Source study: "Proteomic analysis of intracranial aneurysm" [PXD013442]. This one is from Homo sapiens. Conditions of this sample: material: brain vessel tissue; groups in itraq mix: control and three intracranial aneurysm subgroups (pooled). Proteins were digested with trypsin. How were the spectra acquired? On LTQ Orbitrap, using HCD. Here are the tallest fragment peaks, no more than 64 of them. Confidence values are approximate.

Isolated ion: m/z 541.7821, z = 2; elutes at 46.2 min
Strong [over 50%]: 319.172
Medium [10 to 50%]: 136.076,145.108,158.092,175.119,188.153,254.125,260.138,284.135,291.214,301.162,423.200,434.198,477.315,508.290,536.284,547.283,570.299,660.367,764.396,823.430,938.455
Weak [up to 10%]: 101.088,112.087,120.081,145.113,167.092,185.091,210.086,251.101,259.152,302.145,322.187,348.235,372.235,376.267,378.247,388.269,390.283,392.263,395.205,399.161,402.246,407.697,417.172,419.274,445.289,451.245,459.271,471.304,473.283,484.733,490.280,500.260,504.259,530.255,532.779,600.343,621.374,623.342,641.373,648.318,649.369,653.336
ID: [iTRAQ4plex]-DYLIDGSR (0.99)
Calculated mass: 1081.5526 Da | Precursor error: -2.7 ppm | Matched intensity: 64% | Bonds covered: 6 of 7 | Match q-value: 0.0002 | Neutral mass: 1081.550 Da
Annotated peaks:
112.087  immonium R-NH3
136.076  immonium Y
145.108  tag ion
158.092  y1-NH3
175.119  y1
260.138  b1
301.162  y3-H2O
302.145  y3-NH3
319.172  y3
395.205  a2
417.172  y4-NH3
423.200  b2
434.198  y4
508.290  a3
530.255  y5-NH3
532.779  precursor-H2O++
536.284  b3
547.283  y5
621.374  a4
649.369  b4
660.367  y6
764.396  b5
823.430  y7